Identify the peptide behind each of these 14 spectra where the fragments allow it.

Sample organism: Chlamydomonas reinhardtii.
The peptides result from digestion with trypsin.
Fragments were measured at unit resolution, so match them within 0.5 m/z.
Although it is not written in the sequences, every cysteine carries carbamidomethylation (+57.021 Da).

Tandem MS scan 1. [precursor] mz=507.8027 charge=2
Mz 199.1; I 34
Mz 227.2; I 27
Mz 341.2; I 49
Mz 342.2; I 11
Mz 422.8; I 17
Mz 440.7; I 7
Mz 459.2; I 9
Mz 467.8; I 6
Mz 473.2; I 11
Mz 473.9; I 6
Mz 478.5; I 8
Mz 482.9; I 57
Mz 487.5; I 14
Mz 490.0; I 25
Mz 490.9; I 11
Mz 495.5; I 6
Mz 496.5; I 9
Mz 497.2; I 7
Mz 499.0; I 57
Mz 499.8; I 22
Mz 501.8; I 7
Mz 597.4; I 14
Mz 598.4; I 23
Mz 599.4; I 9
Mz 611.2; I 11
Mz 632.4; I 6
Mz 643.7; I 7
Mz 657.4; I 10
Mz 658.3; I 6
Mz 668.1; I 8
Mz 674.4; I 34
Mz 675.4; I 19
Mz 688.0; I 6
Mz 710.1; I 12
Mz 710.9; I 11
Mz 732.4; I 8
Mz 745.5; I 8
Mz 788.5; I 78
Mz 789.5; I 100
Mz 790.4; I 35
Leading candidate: IINGYLPPK (highly likely)
Modifications: none | Explained intensity: 38% | Precursor neutral mass: 1013.591 Da | Stretches of unproven order: G4-K9
What each peak is: 674.4 y6, 788.5 y7, 227.2 b2, 199.1 a2, 341.2 y3 or b3, 657.4 b6-17 or y6-17, 499.0 precursor-18(2+), 675.4 y6+i

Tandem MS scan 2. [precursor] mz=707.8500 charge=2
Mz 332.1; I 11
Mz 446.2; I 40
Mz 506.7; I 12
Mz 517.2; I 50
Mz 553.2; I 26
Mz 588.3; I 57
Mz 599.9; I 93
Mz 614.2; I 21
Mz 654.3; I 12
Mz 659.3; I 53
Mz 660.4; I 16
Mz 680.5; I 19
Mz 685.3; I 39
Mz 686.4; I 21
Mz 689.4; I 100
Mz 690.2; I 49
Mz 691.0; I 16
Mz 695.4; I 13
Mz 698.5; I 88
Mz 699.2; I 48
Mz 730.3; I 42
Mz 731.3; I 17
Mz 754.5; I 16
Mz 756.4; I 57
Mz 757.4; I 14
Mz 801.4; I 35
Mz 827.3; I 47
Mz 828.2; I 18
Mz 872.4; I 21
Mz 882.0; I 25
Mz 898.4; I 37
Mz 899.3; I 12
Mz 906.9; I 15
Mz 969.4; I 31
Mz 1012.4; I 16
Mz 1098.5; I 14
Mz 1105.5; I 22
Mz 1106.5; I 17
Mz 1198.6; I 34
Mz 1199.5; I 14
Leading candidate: AAAEEAAAAAAAEAAR (almost certain)
Modifications: none | Explained intensity: 57% | Precursor neutral mass: 1413.685 Da | Stretches of unproven order: A1-A6, A14-R16
What each peak is: 446.2 y4, 517.2 y5, 588.3 y6, 659.3 y7, 730.3 y8, 801.4 y9, 872.4 y10, 614.2 b7, 685.3 b8, 756.4 b9, 827.3 b10, 898.4 b11, 969.4 b12, 1098.5 b13, 698.5 precursor-18(2+), 660.4 y7+i, 686.4 b8+i, 731.3 y8+i, 757.4 b9+i, 828.2 b10+i, 899.3 b11+i

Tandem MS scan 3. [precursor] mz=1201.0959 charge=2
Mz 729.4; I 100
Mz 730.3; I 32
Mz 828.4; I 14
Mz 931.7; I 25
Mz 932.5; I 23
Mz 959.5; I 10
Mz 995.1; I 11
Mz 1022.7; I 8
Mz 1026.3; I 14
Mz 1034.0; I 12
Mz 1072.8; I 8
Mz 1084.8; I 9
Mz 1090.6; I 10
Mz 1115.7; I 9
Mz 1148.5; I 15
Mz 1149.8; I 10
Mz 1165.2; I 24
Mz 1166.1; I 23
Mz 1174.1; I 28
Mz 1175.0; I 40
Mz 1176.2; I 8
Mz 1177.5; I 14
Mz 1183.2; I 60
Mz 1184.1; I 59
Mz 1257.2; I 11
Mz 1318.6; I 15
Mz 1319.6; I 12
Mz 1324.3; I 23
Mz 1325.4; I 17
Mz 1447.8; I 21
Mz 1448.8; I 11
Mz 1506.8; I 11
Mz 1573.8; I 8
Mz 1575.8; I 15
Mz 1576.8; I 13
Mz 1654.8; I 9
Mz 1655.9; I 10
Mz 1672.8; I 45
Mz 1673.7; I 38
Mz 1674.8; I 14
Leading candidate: VAAAVGDLEGAELDDFVPALASDR (highly likely)
Modifications: none | Explained intensity: 42% | Precursor neutral mass: 2400.177 Da | Stretches of unproven order: V1-E9, G10-A11, L13-D14, D15-F16, P18-R24
What each peak is: 729.4 y7, 828.4 y8, 1090.6 y10, 1318.6 y12, 1447.8 y13, 1575.8 y15, 1573.8 b16, 1672.8 b17, 1654.8 b17-18, 730.3 y7+i, 1319.6 y12+i, 1448.8 y13+i, 1576.8 y15+i, 1655.9 b17-18+i, 1673.7 b17+i

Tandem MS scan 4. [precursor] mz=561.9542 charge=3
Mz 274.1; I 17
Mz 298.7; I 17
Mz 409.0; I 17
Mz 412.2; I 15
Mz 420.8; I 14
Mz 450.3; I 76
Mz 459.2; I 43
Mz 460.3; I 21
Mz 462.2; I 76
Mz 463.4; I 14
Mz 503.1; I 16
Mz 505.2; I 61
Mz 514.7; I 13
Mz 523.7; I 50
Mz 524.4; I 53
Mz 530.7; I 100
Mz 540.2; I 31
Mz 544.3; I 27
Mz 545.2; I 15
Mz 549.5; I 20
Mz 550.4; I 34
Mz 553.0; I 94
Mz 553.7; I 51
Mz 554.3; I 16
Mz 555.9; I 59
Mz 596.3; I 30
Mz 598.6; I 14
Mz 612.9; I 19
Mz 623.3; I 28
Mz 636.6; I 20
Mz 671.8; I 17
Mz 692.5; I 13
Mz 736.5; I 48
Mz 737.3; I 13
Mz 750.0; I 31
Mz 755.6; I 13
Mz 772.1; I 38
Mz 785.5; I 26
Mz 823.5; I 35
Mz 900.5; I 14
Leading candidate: [+42.0106]-AANAPGM[+15.9949]ASASLAPGLAR (highly likely)
Modifications: acetylation on the N-terminus and oxidation on M7 | Explained intensity: 11% | Precursor neutral mass: 1682.841 Da | Stretches of unproven order: A1-G6, M7-A10, S11-A17
What each peak is: 524.4 b6, 900.5 b10, 755.6 b17(2+), 555.9 precursor-18(3+)

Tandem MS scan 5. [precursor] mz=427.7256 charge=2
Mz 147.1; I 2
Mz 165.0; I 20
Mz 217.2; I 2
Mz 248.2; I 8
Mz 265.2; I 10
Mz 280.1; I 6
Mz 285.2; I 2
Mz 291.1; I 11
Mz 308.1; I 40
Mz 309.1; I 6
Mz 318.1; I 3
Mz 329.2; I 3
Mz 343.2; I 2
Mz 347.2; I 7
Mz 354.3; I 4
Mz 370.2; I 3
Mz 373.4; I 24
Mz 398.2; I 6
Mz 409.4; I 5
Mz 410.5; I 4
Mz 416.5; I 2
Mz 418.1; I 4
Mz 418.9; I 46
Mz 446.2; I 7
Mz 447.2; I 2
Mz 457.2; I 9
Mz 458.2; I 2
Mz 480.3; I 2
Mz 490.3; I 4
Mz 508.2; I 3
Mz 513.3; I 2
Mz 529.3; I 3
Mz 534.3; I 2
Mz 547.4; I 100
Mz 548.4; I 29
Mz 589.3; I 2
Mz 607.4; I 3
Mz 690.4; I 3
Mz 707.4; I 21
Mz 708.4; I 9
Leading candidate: FCTVVTK (almost certain)
Modifications: only the fixed ones | Explained intensity: 74% | Precursor neutral mass: 853.437 Da | Stretches of unproven order: none
What each peak is: 147.1 y1, 248.2 y2, 347.2 y3, 446.2 y4, 547.4 y5, 707.4 y6, 354.3 y6(2+), 308.1 b2, 508.2 b4, 607.4 b5, 329.2 y3-18, 529.3 y5-18, 265.2 y5-18(2+), 291.1 b2-17, 490.3 b4-18, 589.3 b5-18, 280.1 a2, 480.3 a4, 418.9 precursor-18(2+), 447.2 y4+i, 548.4 y5+i

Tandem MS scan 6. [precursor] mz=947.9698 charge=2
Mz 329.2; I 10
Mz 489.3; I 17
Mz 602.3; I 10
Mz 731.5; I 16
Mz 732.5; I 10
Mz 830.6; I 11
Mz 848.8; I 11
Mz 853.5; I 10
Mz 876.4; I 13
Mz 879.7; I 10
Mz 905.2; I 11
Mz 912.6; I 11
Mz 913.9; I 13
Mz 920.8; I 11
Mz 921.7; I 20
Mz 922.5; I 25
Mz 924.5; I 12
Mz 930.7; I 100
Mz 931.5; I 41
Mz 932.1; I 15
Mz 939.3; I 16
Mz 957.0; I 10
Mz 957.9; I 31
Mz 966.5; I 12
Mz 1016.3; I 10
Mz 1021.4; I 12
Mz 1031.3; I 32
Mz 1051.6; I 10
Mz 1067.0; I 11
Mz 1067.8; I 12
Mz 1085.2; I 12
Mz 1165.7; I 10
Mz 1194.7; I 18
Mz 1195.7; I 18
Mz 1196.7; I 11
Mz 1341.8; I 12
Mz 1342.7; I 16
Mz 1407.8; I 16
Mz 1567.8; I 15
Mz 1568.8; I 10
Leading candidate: AVAGLAAFGCFVELCPGR (highly likely)
Modifications: only the fixed ones | Explained intensity: 20% | Precursor neutral mass: 1893.925 Da | Stretches of unproven order: V2-A7, G9-F11, P16-R18
What each peak is: 329.2 y3, 489.3 y4, 602.3 y5, 731.5 y6, 830.6 y7, 1194.7 y10, 1341.8 y11, 912.6 y17(2+), 939.3 precursor-18(2+), 732.5 y6+i

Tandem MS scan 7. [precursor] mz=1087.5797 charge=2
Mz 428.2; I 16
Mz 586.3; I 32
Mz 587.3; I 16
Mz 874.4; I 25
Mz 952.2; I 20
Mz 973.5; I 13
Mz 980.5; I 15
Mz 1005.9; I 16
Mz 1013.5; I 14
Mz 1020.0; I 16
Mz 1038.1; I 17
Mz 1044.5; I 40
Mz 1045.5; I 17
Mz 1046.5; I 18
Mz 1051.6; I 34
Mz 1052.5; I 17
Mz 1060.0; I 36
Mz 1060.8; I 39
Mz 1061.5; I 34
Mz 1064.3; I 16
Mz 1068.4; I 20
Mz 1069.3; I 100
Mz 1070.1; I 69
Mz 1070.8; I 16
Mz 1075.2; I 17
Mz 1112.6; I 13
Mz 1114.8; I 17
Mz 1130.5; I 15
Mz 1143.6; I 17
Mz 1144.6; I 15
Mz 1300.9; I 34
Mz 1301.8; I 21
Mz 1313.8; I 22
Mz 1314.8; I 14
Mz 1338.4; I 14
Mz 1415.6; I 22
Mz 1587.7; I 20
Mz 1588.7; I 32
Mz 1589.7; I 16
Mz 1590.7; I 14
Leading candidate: SVYEPLATGLVAVDAM[+15.9949]IPVGR (highly likely)
Modifications: oxidation on M16 | Explained intensity: 31% | Precursor neutral mass: 2173.145 Da | Stretches of unproven order: S1-T8, G9-L10, A15-I17, P18-R21
What each peak is: 428.2 y4, 874.4 y8, 973.5 y9, 1044.5 y10, 1143.6 y11, 1313.8 y13, 1130.5 b11, 1300.9 b13, 1415.6 b14, 1013.5 b10-18, 1112.6 b11-18, 1045.5 y10+i, 1144.6 y11+i, 1301.8 b13+i, 1314.8 y13+i

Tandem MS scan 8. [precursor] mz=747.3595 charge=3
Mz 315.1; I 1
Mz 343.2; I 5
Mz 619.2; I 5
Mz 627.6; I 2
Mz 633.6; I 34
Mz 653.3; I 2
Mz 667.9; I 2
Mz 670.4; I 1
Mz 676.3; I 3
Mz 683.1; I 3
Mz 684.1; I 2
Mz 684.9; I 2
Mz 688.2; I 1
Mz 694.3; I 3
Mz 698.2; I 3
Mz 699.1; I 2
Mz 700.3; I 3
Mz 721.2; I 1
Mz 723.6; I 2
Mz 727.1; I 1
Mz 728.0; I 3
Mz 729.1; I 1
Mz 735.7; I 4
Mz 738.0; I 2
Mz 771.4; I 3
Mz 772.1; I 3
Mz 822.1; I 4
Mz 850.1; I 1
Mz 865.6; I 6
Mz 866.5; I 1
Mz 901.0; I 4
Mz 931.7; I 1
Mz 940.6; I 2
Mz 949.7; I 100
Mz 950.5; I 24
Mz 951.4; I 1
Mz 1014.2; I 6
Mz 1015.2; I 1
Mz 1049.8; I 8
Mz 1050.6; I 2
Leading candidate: AAAEPASTSSANGSGPGGAAAERPR (highly likely)
Modifications: none | Explained intensity: 62% | Precursor neutral mass: 2239.057 Da | Stretches of unproven order: A3-E4, A6-G18, A19-R25
What each peak is: 901.0 y20(2+), 949.7 y21(2+), 633.6 y21(3+), 1049.8 y23(2+), 343.2 b4, 735.7 b18(2+), 698.2 b17-18(2+)

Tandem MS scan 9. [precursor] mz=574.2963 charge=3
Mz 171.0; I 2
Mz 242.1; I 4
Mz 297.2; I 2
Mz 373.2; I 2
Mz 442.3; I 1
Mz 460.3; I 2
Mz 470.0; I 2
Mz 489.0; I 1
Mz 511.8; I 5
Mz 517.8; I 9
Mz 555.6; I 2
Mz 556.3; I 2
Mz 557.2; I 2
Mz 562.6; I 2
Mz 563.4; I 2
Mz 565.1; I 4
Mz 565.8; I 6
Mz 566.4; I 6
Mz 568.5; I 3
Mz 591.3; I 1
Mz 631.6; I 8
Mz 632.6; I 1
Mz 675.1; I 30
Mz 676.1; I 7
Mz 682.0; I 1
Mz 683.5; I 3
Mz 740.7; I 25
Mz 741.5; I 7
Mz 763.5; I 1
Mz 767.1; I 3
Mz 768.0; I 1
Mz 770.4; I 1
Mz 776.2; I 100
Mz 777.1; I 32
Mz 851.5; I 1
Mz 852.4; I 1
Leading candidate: GIAMSMGQQLDKNTVK (highly likely)
Modifications: none | Explained intensity: 66% | Precursor neutral mass: 1719.867 Da | Stretches of unproven order: G1-I2, G7-K16
What each peak is: 565.8 y10(2+), 631.6 y11(2+), 675.1 y12(2+), 740.7 y13(2+), 517.8 y14(3+), 171.0 b2, 242.1 b3, 776.2 y14(2+) or b8, 568.5 precursor-18(3+)

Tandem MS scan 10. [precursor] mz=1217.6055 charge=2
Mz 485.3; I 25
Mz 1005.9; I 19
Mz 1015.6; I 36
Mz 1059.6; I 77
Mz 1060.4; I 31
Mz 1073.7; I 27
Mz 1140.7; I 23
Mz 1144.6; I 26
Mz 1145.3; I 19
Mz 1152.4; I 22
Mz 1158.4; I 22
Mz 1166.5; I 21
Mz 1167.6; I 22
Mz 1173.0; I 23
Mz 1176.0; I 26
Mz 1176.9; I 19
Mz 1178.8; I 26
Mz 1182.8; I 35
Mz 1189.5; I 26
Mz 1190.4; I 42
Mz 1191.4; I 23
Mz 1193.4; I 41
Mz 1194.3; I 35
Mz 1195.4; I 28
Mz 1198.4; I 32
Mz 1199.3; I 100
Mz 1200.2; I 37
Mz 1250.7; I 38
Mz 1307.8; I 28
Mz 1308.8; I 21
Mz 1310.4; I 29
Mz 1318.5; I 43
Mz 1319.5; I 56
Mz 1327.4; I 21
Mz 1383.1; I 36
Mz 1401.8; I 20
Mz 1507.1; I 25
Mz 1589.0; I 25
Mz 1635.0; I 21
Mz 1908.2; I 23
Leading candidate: VMGLGELDAFEQAAMAAMLPQLK (about even)
Precursor neutral mass: 2433.196 Da
What each peak is: 485.3 y4, 1073.7 y10, 1144.6 y11, 1401.8 y13, 1015.6 b10-18

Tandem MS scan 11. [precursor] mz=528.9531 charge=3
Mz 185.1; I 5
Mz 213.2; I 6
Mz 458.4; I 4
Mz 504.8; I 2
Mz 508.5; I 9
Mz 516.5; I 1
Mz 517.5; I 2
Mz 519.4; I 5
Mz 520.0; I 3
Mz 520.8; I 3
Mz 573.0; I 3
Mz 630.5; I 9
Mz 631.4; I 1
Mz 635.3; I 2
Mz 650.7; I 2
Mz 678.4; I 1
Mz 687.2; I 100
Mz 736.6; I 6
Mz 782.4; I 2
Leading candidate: IVLDQTGIDRNNAR (highly likely)
Modifications: none | Explained intensity: 83% | Precursor neutral mass: 1583.837 Da | Stretches of unproven order: L3-D4, T6-R14
What each peak is: 508.5 y9(2+), 573.0 y10(2+), 687.2 y12(2+), 736.6 y13(2+), 213.2 b2, 185.1 a2, 630.5 y11(2+) or y5

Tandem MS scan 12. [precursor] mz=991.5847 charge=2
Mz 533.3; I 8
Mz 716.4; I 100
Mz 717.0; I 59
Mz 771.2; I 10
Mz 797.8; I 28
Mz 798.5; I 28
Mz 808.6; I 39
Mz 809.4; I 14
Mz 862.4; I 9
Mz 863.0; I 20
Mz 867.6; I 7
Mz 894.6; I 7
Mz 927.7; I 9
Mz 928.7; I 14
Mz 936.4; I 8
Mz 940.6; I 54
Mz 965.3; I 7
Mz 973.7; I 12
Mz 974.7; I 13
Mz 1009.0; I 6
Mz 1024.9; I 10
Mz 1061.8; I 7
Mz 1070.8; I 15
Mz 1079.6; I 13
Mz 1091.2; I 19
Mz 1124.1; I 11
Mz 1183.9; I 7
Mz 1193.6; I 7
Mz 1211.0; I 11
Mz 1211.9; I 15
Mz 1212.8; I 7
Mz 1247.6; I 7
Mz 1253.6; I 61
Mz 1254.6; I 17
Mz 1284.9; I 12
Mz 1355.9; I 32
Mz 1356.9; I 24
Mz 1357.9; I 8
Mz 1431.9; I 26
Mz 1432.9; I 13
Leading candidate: AALADGKATLAAGLIQVGTLK (highly likely)
Modifications: none | Explained intensity: 16% | Precursor neutral mass: 1981.155 Da | Stretches of unproven order: A1-D5, G6-K7, G13-K21
What each peak is: 928.7 y9, 1070.8 y11, 1183.9 y12, 1284.9 y13, 1355.9 y14, 771.2 y16(2+), 894.6 b10-18, 1356.9 y14+i

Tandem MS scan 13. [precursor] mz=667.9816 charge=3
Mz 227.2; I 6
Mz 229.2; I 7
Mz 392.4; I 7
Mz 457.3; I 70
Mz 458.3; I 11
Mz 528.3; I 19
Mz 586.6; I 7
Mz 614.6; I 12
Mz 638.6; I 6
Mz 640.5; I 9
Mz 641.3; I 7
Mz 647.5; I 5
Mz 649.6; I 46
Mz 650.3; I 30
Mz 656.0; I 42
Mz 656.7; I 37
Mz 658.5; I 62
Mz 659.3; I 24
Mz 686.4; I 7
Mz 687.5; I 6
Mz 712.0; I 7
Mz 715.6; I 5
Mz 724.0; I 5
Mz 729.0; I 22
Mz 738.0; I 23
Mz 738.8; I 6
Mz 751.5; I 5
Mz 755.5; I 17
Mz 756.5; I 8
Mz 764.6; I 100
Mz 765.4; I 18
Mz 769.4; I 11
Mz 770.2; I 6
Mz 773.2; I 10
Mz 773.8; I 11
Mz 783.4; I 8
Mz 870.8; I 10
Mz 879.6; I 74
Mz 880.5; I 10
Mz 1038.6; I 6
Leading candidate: LIGYDFTNGGYDGTAPANR (highly likely)
Modifications: none | Explained intensity: 57% | Precursor neutral mass: 2000.923 Da | Stretches of unproven order: G3-F6, T7-G10, Y11-D12, G13-T14, P16-R19
What each peak is: 457.3 y4, 229.2 y4(2+), 528.3 y5, 686.4 y7, 647.5 y13(2+), 227.2 b2, 1038.6 b10, 658.5 b12(2+), 738.0 b14(2+), 773.8 b15(2+), 783.4 y8-18, 712.0 y14-18(2+), 769.4 y15-18(2+), 879.6 y17-18(2+), 729.0 b14-18(2+), 764.6 b15-18(2+), 458.3 y4+i

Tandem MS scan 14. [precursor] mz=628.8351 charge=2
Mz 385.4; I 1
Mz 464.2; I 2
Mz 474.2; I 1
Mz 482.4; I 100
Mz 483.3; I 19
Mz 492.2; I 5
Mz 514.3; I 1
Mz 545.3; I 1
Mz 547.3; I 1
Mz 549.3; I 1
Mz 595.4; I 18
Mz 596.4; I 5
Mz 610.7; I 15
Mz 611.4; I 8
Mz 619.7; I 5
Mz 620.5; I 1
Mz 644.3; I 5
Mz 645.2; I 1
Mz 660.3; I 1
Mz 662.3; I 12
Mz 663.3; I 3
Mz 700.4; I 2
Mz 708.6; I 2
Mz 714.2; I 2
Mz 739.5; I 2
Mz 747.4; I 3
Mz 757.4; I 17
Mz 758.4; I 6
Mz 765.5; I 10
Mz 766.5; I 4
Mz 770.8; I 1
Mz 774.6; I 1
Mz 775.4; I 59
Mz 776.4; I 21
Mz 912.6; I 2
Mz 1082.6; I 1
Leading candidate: DDGGFGLIPPLR (almost certain)
Modifications: none | Explained intensity: 86% | Precursor neutral mass: 1255.656 Da | Stretches of unproven order: D1-F5, P9-L11
What each peak is: 482.4 y4, 595.4 y5, 708.6 y6, 765.5 y7, 492.2 b5, 549.3 b6, 662.3 b7, 775.4 b8, 1082.6 b11, 644.3 b7-18, 757.4 b8-18, 747.4 a8, 483.3 y4+i, 596.4 y5+i, 645.2 b7-18+i, 663.3 b7+i, 758.4 b8-18+i, 766.5 y7+i, 776.4 b8+i